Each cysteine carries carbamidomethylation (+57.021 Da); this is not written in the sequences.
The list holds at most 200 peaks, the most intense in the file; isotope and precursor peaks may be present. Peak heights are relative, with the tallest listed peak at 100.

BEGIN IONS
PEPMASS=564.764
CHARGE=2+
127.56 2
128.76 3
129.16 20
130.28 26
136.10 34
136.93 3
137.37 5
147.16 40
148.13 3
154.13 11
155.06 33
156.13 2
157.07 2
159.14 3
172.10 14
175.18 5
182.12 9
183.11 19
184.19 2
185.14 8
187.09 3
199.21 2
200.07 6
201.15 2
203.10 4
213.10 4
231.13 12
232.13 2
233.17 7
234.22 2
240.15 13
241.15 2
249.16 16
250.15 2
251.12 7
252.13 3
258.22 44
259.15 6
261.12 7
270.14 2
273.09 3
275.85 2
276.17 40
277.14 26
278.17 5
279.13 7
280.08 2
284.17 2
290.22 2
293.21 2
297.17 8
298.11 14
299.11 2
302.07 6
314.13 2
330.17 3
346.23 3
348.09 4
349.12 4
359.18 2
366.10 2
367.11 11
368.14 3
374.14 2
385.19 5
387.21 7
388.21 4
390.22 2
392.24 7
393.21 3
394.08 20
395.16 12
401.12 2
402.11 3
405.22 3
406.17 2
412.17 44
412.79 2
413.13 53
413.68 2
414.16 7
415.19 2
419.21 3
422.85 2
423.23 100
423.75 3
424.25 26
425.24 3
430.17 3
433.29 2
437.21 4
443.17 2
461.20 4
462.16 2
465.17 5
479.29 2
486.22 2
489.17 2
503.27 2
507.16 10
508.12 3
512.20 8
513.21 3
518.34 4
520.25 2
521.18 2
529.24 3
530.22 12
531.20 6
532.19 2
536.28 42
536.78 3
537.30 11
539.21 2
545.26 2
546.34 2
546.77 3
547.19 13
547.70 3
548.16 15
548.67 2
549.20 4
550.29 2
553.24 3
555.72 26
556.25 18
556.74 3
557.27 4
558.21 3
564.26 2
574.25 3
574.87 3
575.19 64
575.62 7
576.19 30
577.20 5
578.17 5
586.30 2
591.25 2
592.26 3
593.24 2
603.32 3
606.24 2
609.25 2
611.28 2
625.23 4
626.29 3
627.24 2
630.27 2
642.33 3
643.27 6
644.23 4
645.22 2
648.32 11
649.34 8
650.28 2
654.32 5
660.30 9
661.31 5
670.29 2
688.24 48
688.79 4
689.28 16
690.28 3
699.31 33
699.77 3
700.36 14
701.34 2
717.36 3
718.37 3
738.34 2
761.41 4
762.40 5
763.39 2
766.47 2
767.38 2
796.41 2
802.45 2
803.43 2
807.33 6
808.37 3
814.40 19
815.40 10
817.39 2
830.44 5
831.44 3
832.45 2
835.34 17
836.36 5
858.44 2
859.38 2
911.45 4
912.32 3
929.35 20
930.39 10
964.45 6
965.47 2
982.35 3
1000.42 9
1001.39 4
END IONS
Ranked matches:
* QADDYIFEK (secure, 99%)
Chemical formula: C51H73N11O18 | Monoisotopic mass: 1127.5135 Da | Source protein: N-acyl-D-glucosamine 2-epimerase (Tery_5018, Q10UZ4) | Order not fixed by the main ion series: none
Assignments: 423.23 = y3, 575.19 = b5-H2O, 413.13 = b4-NH3, 688.24 = b6-H2O, 412.17 = b4-H2O, 536.28 = y4, 276.17 = y2, 147.16 = y1, 136.10 = Imm-Y, 699.31 = y5, 555.72 = prec-H2O^2, 929.35 = y7, 129.16 = y1-H2O, 814.40 = y6, 183.11 = b2-NH3, 835.34 = b7-H2O, 298.11 = b3-NH3, 172.10 = a2, 815.40 = y6 M+1, 930.39 = y7 M+1, 1000.42 = y8, 182.12 = b2-H2O, 297.17 = b3-H2O, 964.45 = b8-H2O, 200.07 = b2, 1001.39 = y8 M+1, 911.45 = y7-H2O, 518.34 = y4-H2O, 405.22 = y3-H2O, 430.17 = b4

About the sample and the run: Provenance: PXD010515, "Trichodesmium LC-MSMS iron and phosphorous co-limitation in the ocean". The sample under study is from Trichodesmium erythraeum IMS101. The digestion used trypsin. Acquisition instrument: Orbitrap Fusion. MS2 resolution: low (0.5 m/z tolerance).